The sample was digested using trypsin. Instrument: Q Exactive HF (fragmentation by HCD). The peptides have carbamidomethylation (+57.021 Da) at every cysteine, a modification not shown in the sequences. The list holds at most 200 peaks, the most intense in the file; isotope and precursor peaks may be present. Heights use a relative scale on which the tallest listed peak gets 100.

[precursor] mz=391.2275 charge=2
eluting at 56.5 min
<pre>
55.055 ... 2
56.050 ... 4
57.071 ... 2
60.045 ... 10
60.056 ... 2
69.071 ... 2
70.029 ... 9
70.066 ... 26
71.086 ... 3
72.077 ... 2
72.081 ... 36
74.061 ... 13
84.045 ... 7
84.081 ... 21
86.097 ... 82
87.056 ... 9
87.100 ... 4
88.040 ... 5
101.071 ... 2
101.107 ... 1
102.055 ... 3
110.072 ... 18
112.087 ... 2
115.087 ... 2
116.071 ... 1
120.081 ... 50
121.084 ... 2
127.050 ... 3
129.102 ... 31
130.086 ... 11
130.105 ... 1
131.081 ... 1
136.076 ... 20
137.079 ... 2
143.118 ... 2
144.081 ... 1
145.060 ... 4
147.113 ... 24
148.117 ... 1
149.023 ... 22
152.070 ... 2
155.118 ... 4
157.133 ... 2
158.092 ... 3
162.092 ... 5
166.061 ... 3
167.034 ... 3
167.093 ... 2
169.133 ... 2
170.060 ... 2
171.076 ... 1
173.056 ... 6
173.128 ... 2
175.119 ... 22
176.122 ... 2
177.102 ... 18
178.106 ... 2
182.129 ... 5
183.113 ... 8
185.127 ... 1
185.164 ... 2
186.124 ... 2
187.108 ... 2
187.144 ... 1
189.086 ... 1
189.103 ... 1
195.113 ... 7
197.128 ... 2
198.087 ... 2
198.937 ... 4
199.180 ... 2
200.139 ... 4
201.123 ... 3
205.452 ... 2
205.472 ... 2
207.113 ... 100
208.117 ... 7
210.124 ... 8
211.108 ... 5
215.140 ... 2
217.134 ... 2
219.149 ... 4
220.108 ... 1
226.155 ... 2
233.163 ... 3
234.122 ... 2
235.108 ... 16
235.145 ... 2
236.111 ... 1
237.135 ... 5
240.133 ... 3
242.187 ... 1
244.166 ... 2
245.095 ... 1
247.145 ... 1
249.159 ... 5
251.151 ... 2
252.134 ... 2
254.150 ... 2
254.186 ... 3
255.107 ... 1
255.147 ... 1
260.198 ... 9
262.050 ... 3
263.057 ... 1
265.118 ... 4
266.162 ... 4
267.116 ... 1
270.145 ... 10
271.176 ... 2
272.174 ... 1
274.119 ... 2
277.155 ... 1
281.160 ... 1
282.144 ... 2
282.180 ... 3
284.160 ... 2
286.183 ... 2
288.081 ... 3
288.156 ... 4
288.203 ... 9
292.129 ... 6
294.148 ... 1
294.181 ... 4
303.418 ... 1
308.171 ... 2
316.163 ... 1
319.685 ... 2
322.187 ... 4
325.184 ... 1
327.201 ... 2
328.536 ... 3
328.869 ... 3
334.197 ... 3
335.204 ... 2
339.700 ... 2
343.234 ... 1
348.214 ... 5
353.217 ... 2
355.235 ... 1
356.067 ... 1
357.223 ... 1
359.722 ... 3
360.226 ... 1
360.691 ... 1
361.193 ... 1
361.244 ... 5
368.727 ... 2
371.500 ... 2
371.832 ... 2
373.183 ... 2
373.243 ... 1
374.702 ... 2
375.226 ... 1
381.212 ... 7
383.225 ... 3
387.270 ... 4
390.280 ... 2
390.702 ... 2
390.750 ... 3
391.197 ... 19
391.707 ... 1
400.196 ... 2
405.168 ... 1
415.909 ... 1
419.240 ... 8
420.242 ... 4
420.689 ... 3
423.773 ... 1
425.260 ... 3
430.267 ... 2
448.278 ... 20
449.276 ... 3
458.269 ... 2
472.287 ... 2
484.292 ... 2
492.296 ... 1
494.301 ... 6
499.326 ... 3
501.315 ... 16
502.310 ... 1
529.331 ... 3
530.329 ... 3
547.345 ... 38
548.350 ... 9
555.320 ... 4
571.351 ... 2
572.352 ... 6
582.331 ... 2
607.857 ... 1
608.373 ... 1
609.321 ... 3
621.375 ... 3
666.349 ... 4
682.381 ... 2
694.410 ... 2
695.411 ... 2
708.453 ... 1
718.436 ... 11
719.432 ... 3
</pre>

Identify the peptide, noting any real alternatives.
- SFVSTLK (98%)

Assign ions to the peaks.
a1 (60.05), Imm-V (72.08), Imm-T (74.06), Imm-K-NH3 (84.08), Imm-L/I (86.10), Imm-L/I+i (87.10), Imm-K (101.11), Imm-F (120.08), Imm-F+i (121.08), y1-H2O (129.10), y1-NH3 (130.09), y1-H2O+i (130.11), y1 (147.11), y1+i (148.12), int. ST-H2O (171.08), int. VS (187.11), int. TL-CO (187.14), int. ST (189.09), int. TL-H2O (197.13), a2 (207.11), a2+i (208.12), int. TL (215.14), int. FV-CO (219.15), b2 (235.11), b2+i (236.11), y2-H2O (242.19), int. FV (247.15), y2 (260.20), int. VST-H2O (270.15), int. VST (288.16), b3-H2O (316.16), y3-H2O (343.23), y3 (361.24), y4-H2O (430.27), y4 (448.28), y5-H2O (529.33), y5 (547.35), y5+i (548.35), y6 (694.41), y6+i (695.41)